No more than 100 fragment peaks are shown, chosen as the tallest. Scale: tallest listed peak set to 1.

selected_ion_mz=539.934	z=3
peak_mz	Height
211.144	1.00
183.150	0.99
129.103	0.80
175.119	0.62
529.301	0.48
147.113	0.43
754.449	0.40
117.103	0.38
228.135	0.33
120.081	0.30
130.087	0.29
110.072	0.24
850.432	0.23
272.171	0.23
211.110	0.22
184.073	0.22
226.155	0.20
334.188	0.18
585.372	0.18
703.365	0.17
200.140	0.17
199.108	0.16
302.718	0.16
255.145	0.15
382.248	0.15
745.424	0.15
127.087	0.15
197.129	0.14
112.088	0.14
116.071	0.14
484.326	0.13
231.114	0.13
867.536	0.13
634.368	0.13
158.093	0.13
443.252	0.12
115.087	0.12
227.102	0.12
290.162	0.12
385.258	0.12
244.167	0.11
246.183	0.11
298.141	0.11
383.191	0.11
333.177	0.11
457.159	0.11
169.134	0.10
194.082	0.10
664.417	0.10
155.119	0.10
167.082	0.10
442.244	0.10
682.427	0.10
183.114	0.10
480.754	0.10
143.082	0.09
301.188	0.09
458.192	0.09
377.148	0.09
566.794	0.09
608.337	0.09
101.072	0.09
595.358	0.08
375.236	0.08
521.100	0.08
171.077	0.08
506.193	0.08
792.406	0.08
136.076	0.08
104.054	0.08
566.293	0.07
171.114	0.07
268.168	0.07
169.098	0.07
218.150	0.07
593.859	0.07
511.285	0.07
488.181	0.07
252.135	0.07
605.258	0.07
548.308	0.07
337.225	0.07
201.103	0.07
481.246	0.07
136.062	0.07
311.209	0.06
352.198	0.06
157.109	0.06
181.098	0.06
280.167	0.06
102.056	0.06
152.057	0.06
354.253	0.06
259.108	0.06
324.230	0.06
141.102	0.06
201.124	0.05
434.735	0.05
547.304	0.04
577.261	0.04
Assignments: 175.12 (y1 +R), 272.17 (y2 +P), 385.26 (y3 +I), 484.33 (y4 +V), 585.37 (y5 +T), 682.43 (y6 +P), 200.14 (b2 +KA), 184.07 (b3++ +S(ph)), 157.11 (y1-H2O), 158.09 (y1-NH3), 255.15 (y2-NH3), 664.42 (y6-H2O), 183.11 (b2-NH3), 382.25 (b4-H3PO4), 608.34 (b6-H3PO4), 102.06 (imm(E)), 112.09 (imm(R-NH3))
Assignment: KAS(ph)LPEDDPTVIPR
Conf.: 99%
Mods: phosphorylation on S3 | Molecular formula: C67H113N18O26P | Matched intensity: 18% | Cleavages seen: 8 of 13 | Order not shown by the fragments: K1-A2, L4-D8

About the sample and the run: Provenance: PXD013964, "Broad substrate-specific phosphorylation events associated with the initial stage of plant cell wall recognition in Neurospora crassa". Sample source (organism): Neurospora crassa. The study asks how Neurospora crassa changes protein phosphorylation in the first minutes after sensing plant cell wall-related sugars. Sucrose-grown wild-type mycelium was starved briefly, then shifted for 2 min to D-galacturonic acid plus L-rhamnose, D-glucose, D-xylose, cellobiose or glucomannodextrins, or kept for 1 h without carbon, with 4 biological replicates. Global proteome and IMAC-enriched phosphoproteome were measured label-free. Digestion: trypsin. The measurements were made on Q Exactive.